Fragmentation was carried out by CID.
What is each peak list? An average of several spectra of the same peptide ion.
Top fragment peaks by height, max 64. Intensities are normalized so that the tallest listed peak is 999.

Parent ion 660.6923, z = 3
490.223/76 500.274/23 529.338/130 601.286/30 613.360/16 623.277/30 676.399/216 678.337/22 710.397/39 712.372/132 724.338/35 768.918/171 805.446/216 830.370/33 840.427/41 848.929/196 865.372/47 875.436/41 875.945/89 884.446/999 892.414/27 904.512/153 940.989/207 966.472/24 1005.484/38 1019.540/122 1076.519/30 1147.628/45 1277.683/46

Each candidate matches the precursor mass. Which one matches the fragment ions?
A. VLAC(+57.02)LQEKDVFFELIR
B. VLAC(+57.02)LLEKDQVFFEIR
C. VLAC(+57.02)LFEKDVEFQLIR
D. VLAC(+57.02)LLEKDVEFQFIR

(C)
Ion matches (b and y): 5 for A, 5 for B, 12 for C and 6 for D.

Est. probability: 0.99
Fragment matches:
529.338  y4
676.399  y5
712.372  y11²⁺
768.918  y12²⁺
805.446  y6
848.929  y13²⁺
875.436  y14-H2O²⁺
884.446  y14²⁺
904.512  y7
940.989  y15²⁺
1019.540  y8
1076.519  b9
1147.628  y9